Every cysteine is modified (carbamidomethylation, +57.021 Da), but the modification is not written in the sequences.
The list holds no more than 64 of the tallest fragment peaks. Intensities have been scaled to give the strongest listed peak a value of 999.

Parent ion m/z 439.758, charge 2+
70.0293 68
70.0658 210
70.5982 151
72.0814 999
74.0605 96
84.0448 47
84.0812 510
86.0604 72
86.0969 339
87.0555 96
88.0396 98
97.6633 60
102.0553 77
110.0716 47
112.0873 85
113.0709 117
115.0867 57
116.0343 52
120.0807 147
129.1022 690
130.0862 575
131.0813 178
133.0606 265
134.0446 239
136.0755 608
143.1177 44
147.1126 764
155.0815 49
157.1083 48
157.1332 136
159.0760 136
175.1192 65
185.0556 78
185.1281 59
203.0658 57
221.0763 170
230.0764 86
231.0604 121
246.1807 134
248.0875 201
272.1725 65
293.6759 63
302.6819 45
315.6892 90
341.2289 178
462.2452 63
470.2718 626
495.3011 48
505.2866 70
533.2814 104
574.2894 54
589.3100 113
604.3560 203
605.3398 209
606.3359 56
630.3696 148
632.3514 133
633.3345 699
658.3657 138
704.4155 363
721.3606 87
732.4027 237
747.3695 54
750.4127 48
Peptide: RALEYVK
ID confidence: 40%
Other possibilities: RAIEYVK (40%)
Precursor neutral mass: 877.501 Da
Peak assignments for the first candidate: {"Imm-V": 72.08, "Imm-E-18": 84.04, "Imm-K-17": 84.08, "Imm-L/I": 86.10, "Imm-E": 102.06, "Imm-R-17": 112.09, "y1-18": 129.10, "y1-17": 130.09, "Imm-Y": 136.08, "y1": 147.11, "internal AL-28": 157.13, "internal AL": 185.13, "y2": 246.18, "b3": 341.23, "b4": 470.27, "a5": 605.34, "b5": 633.33, "b6": 732.40}

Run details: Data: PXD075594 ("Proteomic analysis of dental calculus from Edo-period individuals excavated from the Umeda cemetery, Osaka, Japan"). Experimental condition: organism: Homo sapiens; material: dental calculus (archaeological). Digest: trypsin. Setup: Q Exactive Plus, HCD.